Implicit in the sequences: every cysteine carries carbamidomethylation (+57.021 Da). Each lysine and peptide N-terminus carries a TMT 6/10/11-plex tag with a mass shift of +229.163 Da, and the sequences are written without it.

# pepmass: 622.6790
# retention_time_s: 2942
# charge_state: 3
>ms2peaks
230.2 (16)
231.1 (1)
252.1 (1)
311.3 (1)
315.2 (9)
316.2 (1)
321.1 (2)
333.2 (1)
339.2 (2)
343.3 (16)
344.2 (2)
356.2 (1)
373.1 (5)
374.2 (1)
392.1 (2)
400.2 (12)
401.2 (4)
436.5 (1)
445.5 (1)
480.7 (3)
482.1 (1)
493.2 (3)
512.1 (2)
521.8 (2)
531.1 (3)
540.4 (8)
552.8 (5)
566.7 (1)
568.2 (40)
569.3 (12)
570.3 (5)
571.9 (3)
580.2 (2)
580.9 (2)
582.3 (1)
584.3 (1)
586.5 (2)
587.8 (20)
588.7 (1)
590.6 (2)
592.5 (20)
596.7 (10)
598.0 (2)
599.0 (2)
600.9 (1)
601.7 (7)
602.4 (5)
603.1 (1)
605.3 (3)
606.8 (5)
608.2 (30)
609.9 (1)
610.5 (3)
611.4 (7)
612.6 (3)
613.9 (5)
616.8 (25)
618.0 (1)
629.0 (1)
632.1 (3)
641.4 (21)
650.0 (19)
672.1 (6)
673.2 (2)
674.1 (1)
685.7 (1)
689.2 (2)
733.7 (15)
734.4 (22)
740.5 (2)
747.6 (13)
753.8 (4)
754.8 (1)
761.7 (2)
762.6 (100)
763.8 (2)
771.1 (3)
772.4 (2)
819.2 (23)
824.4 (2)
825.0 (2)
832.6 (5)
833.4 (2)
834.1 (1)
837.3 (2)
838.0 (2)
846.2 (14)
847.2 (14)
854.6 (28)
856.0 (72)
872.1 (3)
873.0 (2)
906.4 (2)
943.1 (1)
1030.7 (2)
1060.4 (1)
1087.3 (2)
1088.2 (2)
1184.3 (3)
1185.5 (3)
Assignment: IGPAPPGSATVCRPTR [0.99]
Error: +0.4 ppm
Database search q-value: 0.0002
Protein match: Insulin receptor substrate 1 (Irs1, P35569)
Location: 959-974
Neutral mass: 1865.015 Da
Ions assigned: 343.3 = b1, 373.1 = y3, 374.2 = y3+i, 400.2 = b2, 401.2 = b2+i, 552.8 = y10^2, 568.2 = b4, 569.3 = b4+i, 592.5 = y11-18^2, 616.8 = prec-18^3, 650.0 = y12^2, 733.7 = y14^2, 747.6 = b13^2, 762.6 = y15^2 or b6, 846.2 = b15^2

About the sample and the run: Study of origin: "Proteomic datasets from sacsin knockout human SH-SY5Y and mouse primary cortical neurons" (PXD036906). Sample source (organism): Mus musculus. The peptides come from proteins digested with trypsin. Fragmentation type: CID. The fragment scans are low resolution (about ±0.5 m/z).